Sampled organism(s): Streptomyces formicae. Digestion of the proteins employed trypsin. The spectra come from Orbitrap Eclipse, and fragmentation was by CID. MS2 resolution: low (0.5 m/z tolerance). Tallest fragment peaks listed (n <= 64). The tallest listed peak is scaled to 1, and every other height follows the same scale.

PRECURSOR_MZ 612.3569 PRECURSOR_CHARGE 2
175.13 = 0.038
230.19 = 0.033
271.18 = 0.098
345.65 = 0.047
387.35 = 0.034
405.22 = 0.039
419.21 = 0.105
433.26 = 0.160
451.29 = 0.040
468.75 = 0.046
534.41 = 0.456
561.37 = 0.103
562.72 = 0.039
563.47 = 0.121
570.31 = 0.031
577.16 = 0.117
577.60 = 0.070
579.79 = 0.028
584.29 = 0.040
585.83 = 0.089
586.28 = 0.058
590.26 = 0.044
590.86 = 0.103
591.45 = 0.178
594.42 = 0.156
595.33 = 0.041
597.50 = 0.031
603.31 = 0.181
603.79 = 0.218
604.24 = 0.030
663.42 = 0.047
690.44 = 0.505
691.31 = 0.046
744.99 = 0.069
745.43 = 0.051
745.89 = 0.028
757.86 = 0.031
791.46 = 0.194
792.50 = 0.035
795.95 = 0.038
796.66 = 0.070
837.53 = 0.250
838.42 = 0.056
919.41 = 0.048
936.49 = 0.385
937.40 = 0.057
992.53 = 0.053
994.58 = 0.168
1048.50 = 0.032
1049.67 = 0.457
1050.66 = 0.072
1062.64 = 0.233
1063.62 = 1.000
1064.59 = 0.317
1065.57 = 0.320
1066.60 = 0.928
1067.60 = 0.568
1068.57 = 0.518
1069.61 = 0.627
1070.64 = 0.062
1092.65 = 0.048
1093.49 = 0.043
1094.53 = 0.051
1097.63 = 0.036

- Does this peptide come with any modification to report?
  Yes, list a TMTpro tag on the N-terminus.

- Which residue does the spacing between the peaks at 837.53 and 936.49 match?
  With a residue mass of 99.07, valine (V) matches the gap of 98.96.

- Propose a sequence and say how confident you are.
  {"(tmtpro)-QQEFVLR": "99%"}

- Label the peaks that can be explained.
  b3	690.44
b6	1049.67
y4	534.41
b5	936.49
b4	837.53
y6	791.46
precursor-H2O^2	603.31
b1	433.26
b2	561.37
y2-NH3	271.18
b6 isotope	1050.66
b5 isotope	937.40
b4 isotope	838.42
y5	663.42
b3 isotope	691.31
y1	175.13
y6 isotope	792.50
y3	387.35

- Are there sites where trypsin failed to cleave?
  None.

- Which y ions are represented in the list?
  y1, y3, y4, y5 and y6.

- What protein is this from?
  Glutamine synthetase type I (KY5_2234c, A0A291Q6M2), residues 51 to 57; it is shared, with other genes numbering 1.